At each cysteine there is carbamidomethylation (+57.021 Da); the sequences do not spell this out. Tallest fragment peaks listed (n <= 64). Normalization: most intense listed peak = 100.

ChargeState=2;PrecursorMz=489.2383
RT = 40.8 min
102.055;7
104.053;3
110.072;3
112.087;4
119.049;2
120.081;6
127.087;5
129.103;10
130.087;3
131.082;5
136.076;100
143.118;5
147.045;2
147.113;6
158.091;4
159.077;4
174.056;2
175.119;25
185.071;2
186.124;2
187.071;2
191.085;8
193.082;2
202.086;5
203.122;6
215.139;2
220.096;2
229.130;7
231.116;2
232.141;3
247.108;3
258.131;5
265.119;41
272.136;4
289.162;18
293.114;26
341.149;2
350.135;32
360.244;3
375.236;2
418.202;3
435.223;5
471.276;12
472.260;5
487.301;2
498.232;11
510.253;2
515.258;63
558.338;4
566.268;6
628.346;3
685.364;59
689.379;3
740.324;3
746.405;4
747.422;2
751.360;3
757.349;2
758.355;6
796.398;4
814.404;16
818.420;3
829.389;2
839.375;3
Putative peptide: YEGLPENR
Conf.: 99%
Mods: none; Formula: C42H64N12O15; Theoretical neutral mass: 976.4614 Da; Mass error: +0.7 ppm; Explained intensity: 72%; Bond coverage: 7 of 7; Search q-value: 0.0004; Protein match: Stress-induced-phosphoprotein 1 (HOP, Q5CCL7); Residues whose order the peaks leave open: none
Matched peaks: Imm-Y (136.076) | y4 (515.258) | y6 (685.364) | a2 (265.119) | b3 (350.135) | b2 (293.114) | y1 (175.119) | y2 (289.162) | y7 (814.404) | y4-NH3 (498.232) | Imm-E (102.055) | y4²⁺ (258.131) | EG-CO internal (159.077) | y1-NH3 (158.091) | Imm-R-NH3 (112.087) | y7-H2O (796.398) | y2-NH3 (272.136) | y5 (628.346) | y3 (418.202) | PEN internal (341.149) | EG internal (187.071)

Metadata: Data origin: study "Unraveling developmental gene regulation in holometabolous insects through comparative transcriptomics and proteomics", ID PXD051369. The sample analysed here came from Bombyx mori. Conditions of this sample: material: whole animal; time: egg, freshly laid (white); stage: egg. The protease used was trypsin. The measurements used Orbitrap Exploris 480 as the mass spectrometer and HCD for fragmentation.